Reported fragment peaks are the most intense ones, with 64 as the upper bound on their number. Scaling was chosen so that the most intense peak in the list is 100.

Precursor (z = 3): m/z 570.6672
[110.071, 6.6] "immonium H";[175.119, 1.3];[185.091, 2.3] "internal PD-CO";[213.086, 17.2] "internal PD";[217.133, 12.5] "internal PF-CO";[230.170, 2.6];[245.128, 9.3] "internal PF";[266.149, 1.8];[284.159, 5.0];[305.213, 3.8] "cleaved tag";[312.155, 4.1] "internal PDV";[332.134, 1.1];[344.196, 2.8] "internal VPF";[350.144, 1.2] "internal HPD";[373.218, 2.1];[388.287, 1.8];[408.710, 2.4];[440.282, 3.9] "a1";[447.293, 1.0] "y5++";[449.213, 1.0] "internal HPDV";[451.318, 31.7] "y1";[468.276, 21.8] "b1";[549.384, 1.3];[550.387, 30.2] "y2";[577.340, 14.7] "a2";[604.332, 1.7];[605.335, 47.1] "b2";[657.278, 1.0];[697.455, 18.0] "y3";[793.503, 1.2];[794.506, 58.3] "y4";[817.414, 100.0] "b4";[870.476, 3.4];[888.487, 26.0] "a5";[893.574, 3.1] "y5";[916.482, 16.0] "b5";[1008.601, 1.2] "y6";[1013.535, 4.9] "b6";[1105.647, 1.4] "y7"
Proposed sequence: (+304.21)-YHPDVPFVK(+304.21) (confident)
Elemental formula: C70[13C]14H126N14[15N]4O19; Theoretical neutral mass: 1708.9798 Da; Precursor mass error: -0.0 ppm; Intensity explained: 94%; Taxon: Mus musculus; Stretches of unproven order: none

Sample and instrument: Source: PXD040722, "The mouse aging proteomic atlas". Organism(s): Mus musculus. Enzymatic digestion was performed using trypsin. Spectrometer: Orbitrap Fusion Lumos.